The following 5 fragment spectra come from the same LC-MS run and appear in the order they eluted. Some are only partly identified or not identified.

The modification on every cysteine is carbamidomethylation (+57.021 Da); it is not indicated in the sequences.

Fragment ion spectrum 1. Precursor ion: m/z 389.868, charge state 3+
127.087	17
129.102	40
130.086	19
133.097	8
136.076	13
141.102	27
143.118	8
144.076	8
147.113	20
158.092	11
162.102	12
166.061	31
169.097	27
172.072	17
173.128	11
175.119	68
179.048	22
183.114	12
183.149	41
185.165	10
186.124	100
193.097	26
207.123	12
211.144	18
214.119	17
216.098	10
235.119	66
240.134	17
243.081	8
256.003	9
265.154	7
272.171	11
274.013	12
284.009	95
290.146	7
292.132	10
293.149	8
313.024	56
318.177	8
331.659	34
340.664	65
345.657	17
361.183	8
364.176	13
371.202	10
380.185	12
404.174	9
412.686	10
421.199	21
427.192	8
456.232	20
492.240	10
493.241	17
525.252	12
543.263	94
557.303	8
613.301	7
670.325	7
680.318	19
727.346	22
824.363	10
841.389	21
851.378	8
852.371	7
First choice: NVINGGSHAGNK (near certain)
Elemental formula: C47H78N18O17
Order taken from the database: N1-V2, S7-A9, G10-N11
Marked peaks:
127.087	17	unknown
129.102	40	y1-H2O
130.086	19	y1-NH3
133.097	8	unknown
136.076	13	unknown
141.102	27	unknown
143.118	8	unknown
144.076	8	unknown
147.113	20	y1
158.092	11	unknown
162.102	12	unknown
166.061	31	unknown
169.097	27	unknown
172.072	17	unknown
173.128	11	unknown
175.119	68	unknown
179.048	22	unknown
183.114	12	unknown
183.149	41	unknown
185.165	10	unknown
186.124	100	a2
193.097	26	unknown
207.123	12	unknown
211.144	18	unknown
214.119	17	b2
216.098	10	unknown
235.119	66	unknown
240.134	17	unknown
243.081	8	unknown
256.003	9	unknown
265.154	7	unknown
272.171	11	unknown
274.013	12	unknown
284.009	95	unknown
290.146	7	unknown
292.132	10	unknown
293.149	8	unknown
313.024	56	unknown
318.177	8	y3
331.659	34	unknown
340.664	65	unknown
345.657	17	unknown
361.183	8	unknown
364.176	13	y8++
371.202	10	y4-H2O
380.185	12	unknown
404.174	9	unknown
412.686	10	y9-NH3++
421.199	21	y9++
427.192	8	unknown
456.232	20	unknown
492.240	10	unknown
493.241	17	unknown
525.252	12	unknown
543.263	94	unknown
557.303	8	unknown
613.301	7	y6
670.325	7	y7
680.318	19	unknown
727.346	22	y8
824.363	10	y9-NH3
841.389	21	y9
851.378	8	unknown
852.371	7	unknown

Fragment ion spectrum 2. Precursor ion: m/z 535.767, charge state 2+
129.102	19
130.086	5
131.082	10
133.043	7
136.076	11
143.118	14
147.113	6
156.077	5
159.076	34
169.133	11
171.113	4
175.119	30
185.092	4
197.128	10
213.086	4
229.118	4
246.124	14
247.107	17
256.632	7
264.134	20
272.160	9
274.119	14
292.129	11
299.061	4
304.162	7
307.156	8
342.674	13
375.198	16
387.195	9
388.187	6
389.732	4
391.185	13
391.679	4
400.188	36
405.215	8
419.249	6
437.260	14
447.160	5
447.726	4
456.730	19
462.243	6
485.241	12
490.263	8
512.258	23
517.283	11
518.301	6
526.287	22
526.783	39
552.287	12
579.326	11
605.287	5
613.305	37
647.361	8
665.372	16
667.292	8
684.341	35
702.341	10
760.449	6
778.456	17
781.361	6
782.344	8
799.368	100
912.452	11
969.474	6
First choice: TGLDATHAER (near certain)
Elemental formula: C43H71N15O17
Order taken from the database: none
Marked peaks:
129.102	19	unknown
130.086	5	unknown
131.082	10	a2
133.043	7	unknown
136.076	11	unknown
143.118	14	internal GL-CO
147.113	6	unknown
156.077	5	unknown
159.076	34	b2
169.133	11	unknown
171.113	4	internal GL
175.119	30	y1
185.092	4	unknown
197.128	10	unknown
213.086	4	unknown
229.118	4	internal LD
246.124	14	unknown
247.107	17	unknown
256.632	7	unknown
264.134	20	unknown
272.160	9	b3
274.119	14	unknown
292.129	11	unknown
299.061	4	unknown
304.162	7	y2
307.156	8	y5++
342.674	13	y6++
375.198	16	y3
387.195	9	unknown
388.187	6	unknown
389.732	4	unknown
391.185	13	y7-H2O++
391.679	4	y7-NH3++
400.188	36	y7++
405.215	8	unknown
419.249	6	unknown
437.260	14	unknown
447.160	5	unknown
447.726	4	y8-H2O++
456.730	19	y8++
462.243	6	unknown
485.241	12	y9++
490.263	8	unknown
512.258	23	y4
517.283	11	unknown
518.301	6	unknown
526.287	22	unknown
526.783	39	unknown
552.287	12	unknown
579.326	11	unknown
605.287	5	unknown
613.305	37	y5
647.361	8	unknown
665.372	16	unknown
667.292	8	unknown
684.341	35	y6
702.341	10	unknown
760.449	6	unknown
778.456	17	unknown
781.361	6	y7-H2O
782.344	8	y7-NH3
799.368	100	y7
912.452	11	y8
969.474	6	y9

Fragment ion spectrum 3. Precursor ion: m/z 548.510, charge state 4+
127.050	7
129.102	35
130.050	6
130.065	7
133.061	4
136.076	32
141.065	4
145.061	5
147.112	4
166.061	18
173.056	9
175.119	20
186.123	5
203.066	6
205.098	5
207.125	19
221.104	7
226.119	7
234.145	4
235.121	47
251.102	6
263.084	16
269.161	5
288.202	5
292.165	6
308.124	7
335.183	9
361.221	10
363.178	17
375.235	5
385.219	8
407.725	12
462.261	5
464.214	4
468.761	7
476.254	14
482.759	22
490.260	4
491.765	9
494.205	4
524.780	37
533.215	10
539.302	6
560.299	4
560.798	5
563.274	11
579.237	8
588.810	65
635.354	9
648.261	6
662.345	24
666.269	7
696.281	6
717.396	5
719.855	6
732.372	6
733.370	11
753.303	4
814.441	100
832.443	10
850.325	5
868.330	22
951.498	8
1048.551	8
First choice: GDYKDSSDFGAPHPQVQ(+0.98)SVR (very likely)
Elemental formula: C94H139N27O34
Order taken from the database: G1-D2, Y3-K4, Q15-V16, S18-V19
Marked peaks:
127.050	7	unknown
129.102	35	unknown
130.050	6	unknown
130.065	7	unknown
133.061	4	unknown
136.076	32	immonium Y
141.065	4	unknown
145.061	5	a2
147.112	4	unknown
166.061	18	unknown
173.056	9	b2
175.119	20	y1
186.123	5	unknown
203.066	6	internal DS
205.098	5	internal FG
207.125	19	unknown
221.104	7	unknown
226.119	7	internal PQ
234.145	4	unknown
235.121	47	unknown
251.102	6	unknown
263.084	16	unknown
269.161	5	unknown
288.202	5	unknown
292.165	6	internal YK
308.124	7	a3
335.183	9	unknown
361.221	10	y3
363.178	17	internal HPQ
375.235	5	unknown
385.219	8	unknown
407.725	12	y7++
462.261	5	unknown
464.214	4	b4
468.761	7	unknown
476.254	14	y8++
482.759	22	unknown
490.260	4	y4
491.765	9	unknown
494.205	4	unknown
524.780	37	y9++
533.215	10	unknown
539.302	6	unknown
560.299	4	y10++
560.798	5	y10++ iso1
563.274	11	unknown
579.237	8	b5
588.810	65	y11++
635.354	9	unknown
648.261	6	b6-H2O
662.345	24	y12++
666.269	7	b6
696.281	6	unknown
717.396	5	y6
719.855	6	y13++
732.372	6	unknown
733.370	11	unknown
753.303	4	b7
814.441	100	y7
832.443	10	unknown
850.325	5	b8-H2O
868.330	22	b8
951.498	8	y8
1048.551	8	y9

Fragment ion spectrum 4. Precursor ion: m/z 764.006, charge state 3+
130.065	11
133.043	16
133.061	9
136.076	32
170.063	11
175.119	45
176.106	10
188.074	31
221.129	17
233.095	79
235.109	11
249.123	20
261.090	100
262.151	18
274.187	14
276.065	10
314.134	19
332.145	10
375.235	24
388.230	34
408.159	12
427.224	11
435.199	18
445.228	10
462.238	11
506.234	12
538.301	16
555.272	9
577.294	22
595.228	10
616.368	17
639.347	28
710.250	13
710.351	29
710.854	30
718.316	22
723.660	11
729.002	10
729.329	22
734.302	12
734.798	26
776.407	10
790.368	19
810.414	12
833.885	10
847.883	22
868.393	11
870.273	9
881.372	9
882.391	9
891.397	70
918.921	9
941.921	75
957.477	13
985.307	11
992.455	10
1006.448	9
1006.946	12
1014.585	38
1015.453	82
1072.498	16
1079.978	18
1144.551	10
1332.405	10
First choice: MEFTSS(+27.99)CPNVSERSFDNVR (toss-up); else MEFTS(+27.99)SCPNVSERSFDNVR (toss-up)
Localization is not certain.
Marked peaks, taking the likeliest candidate:
130.065	11	unknown
133.043	16	immonium C(cam)
133.061	9	unknown
136.076	32	unknown
170.063	11	unknown
175.119	45	y1
176.106	10	unknown
188.074	31	unknown
221.129	17	internal FT-CO
233.095	79	a2
235.109	11	internal SF
249.123	20	internal FT
261.090	100	b2
262.151	18	unknown
274.187	14	y2
276.065	10	internal S(+27.99)C
314.134	19	unknown
332.145	10	unknown
375.235	24	unknown
388.230	34	y3
408.159	12	b3
427.224	11	unknown
435.199	18	unknown
445.228	10	unknown
462.238	11	unknown
506.234	12	internal RSFD
538.301	16	unknown
555.272	9	y9++
577.294	22	unknown
595.228	10	unknown
616.368	17	unknown
639.347	28	unknown
710.250	13	unknown
710.351	29	y12++
710.854	30	y12++ iso1
718.316	22	unknown
723.660	11	unknown
729.002	10	unknown
729.329	22	unknown
734.302	12	unknown
734.798	26	unknown
776.407	10	unknown
790.368	19	y13++
810.414	12	unknown
833.885	10	unknown
847.883	22	y14++
868.393	11	unknown
870.273	9	unknown
881.372	9	unknown
882.391	9	y15-H2O++
891.397	70	y15++
918.921	9	unknown
941.921	75	y16++
957.477	13	unknown
985.307	11	unknown
992.455	10	unknown
1006.448	9	y17-H2O++
1006.946	12	y17-NH3++
1014.585	38	unknown
1015.453	82	y17++
1072.498	16	unknown
1079.978	18	y18++
1144.551	10	unknown
1332.405	10	unknown

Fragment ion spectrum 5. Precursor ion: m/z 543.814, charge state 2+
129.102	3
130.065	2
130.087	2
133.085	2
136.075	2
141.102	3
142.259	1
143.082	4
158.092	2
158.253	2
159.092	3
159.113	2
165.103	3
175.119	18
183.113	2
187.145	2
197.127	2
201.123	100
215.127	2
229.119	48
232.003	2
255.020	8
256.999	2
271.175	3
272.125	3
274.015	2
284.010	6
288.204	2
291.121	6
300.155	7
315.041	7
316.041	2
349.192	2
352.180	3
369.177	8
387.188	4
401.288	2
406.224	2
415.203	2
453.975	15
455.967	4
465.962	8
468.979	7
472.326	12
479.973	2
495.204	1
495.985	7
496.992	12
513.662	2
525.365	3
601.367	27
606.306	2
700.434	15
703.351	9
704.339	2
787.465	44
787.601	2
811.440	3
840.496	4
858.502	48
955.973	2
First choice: DLASVQ(+0.98)ALLR (near certain)
Elemental formula: C47H83N13O16
Order taken from the database: D1-L2
Marked peaks:
129.102	3	unknown
130.065	2	unknown
130.087	2	unknown
133.085	2	unknown
136.075	2	unknown
141.102	3	unknown
142.259	1	unknown
143.082	4	unknown
158.092	2	y1-NH3
158.253	2	unknown
159.092	3	unknown
159.113	2	unknown
165.103	3	unknown
175.119	18	y1
183.113	2	unknown
187.145	2	unknown
197.127	2	unknown
201.123	100	a2
215.127	2	unknown
229.119	48	b2
232.003	2	unknown
255.020	8	unknown
256.999	2	unknown
271.175	3	y2-NH3
272.125	3	unknown
274.015	2	unknown
284.010	6	unknown
288.204	2	y2
291.121	6	unknown
300.155	7	b3
315.041	7	unknown
316.041	2	unknown
349.192	2	unknown
352.180	3	unknown
369.177	8	b4-H2O
387.188	4	b4
401.288	2	y3
406.224	2	unknown
415.203	2	unknown
453.975	15	unknown
455.967	4	unknown
465.962	8	unknown
468.979	7	unknown
472.326	12	y4
479.973	2	unknown
495.204	1	unknown
495.985	7	unknown
496.992	12	unknown
513.662	2	unknown
525.365	3	unknown
601.367	27	y5
606.306	2	unknown
700.434	15	y6
703.351	9	unknown
704.339	2	unknown
787.465	44	y7
787.601	2	unknown
811.440	3	unknown
840.496	4	y8-H2O
858.502	48	y8
955.973	2	unknown

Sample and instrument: Origin (species): Homo sapiens. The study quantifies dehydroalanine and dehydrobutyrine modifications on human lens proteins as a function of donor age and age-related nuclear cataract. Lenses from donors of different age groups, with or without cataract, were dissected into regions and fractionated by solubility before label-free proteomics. Sample details: material: lens fiber cells; extract: urea-insoluble fraction; lens region: outer nucleus. Enzyme used for proteolysis: trypsin. Instrument = Q Exactive; fragmentation = HCD.